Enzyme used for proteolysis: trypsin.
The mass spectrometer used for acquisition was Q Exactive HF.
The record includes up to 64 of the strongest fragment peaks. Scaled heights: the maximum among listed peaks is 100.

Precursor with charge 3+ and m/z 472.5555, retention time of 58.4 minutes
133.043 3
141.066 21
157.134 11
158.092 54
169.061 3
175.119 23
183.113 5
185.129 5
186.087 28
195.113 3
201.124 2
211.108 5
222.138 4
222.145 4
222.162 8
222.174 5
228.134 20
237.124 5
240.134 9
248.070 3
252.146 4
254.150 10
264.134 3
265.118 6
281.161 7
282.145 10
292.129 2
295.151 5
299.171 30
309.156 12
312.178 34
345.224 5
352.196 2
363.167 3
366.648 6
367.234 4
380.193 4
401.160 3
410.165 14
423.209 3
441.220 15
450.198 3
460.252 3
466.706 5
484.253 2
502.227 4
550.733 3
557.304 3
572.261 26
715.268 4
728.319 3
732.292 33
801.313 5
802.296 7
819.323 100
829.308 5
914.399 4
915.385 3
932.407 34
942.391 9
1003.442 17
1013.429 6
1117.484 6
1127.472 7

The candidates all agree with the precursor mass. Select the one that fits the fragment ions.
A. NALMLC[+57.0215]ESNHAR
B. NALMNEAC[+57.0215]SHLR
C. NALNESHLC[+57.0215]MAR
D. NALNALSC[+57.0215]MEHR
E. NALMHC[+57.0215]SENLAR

Choose D, NALNALSC[+57.0215]MEHR. Matched ions (b and y): 4 for A, 4 for B, 6 for C, 16 for D and 4 for E.

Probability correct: 0.99
Assigned peaks: {"133.043": "imm C(cam)", "157.134": "int(AL-CO)", "158.092": "a2", "169.061": "b2-NH3", "175.119": "y1", "183.113": "int(LS-H2O)", "185.129": "int(AL)", "186.087": "b2", "201.124": "int(LS)", "228.134": "int(LN)", "248.070": "int(SC[+57.0215])", "281.161": "b3-H2O", "282.145": "b3-NH3", "295.151": "y2-NH3", "299.171": "b3", "312.178": "y2", "366.648": "y5++", "401.160": "y6-H2O++", "410.165": "y6++", "423.209": "y3-H2O", "441.220": "y3", "466.706": "y7++", "484.253": "b5", "502.227": "y8++", "550.733": "y9-NH3++", "572.261": "y4", "715.268": "y5-NH3", "732.292": "y5", "801.313": "y6-H2O", "802.296": "y6-NH3", "819.323": "y6", "914.399": "y7-H2O", "915.385": "y7-NH3", "932.407": "y7", "1003.442": "y8", "1117.484": "y9"}